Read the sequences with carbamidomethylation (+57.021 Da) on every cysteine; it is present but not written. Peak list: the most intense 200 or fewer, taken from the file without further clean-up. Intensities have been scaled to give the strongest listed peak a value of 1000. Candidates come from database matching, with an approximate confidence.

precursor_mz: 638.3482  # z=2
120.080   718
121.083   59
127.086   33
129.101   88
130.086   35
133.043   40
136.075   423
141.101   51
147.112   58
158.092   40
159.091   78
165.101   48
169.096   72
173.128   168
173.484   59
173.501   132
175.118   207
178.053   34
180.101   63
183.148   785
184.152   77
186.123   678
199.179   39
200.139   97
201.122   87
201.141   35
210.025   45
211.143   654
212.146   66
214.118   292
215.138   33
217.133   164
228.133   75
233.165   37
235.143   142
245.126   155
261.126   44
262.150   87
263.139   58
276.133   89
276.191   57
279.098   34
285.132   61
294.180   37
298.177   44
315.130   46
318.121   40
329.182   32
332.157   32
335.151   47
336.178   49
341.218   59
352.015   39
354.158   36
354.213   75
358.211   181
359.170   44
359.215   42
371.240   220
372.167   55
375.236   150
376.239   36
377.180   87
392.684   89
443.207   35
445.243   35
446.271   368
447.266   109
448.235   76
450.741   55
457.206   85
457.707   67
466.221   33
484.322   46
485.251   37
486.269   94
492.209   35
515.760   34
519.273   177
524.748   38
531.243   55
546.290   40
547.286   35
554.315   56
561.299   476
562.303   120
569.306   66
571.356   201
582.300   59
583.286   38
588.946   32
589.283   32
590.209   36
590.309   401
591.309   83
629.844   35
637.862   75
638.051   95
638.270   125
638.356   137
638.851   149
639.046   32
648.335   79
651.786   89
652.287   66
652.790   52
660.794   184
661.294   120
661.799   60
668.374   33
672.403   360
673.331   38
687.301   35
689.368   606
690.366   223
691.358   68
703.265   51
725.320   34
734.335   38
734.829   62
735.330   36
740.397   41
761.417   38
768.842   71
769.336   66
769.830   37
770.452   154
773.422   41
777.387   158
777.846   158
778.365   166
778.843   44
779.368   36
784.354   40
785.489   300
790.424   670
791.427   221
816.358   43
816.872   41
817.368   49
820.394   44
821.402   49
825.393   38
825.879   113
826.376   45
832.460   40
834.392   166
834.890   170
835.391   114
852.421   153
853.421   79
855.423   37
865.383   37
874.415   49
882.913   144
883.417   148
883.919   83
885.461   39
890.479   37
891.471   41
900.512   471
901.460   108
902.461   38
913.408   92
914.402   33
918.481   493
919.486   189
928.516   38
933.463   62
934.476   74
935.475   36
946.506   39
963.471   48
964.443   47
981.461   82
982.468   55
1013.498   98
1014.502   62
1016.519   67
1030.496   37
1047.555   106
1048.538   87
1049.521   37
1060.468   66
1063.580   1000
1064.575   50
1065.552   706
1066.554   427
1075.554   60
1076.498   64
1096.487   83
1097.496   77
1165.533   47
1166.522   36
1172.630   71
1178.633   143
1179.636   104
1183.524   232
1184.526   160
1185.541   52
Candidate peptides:
* PLFQTVAAICR | 99%
Modifications: only the fixed ones; Monoisotopic mass: 1274.6805 Da; Mass error: +1.0 ppm; Intensity explained: 35%; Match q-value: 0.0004; From protein: Fermitin family homolog 3 (Fermt3, Q8K1B8); Residues the ladder does not order: none
Assigned peaks: a2 183.15, immonium F 120.08, y9 1065.55, y7 790.42, b2 211.14, y6 689.37, y8 918.48, y9 M+1 1066.55, y5 590.31, y6 M+1 690.37, y7 M+1 791.43, y1 175.12, y8 M+1 919.49, b3 358.21, y4 519.27, y10 1178.63, y8-NH3 901.46, y9-H2O 1047.56, y10 M+1 1179.64, b4 486.27, y9-NH3 1048.54, internal FQT 377.18, y5 M+1 591.31, a2 M+1 184.15, y3 448.24, b5-H2O 569.31, b2 M+1 212.15, immonium F M+1 121.08, y8-H2O^2 450.74, y2 335.15, internal FQT-H2O 359.17, b3 M+1 359.22, b7-NH3 740.40, y2-NH3 318.12, immonium C(cam) 133.04, y1-NH3 158.09, y8-NH3 M+1 902.46, precursor-NH3^2 629.84, b6-H2O 668.37, internal QTV 329.18

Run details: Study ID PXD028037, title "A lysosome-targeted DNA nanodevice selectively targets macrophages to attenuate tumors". The sample derives from Mus musculus. The study asks why tumor-associated macrophages cross-present antigens poorly, linking this to hyperactive lysosomal cysteine protease activity, and tests a lysosome-targeted DNA nanodevice (E64-DNA) that inhibits these proteases in mouse tumor models. Proteomics compared whole-cell lysates of M1 and M2 bone marrow-derived macrophages and sorted M1-like and M2-like tumor-associated macrophages. The protease here was trypsin. Instrument and fragmentation method: Orbitrap Fusion Lumos, HCD.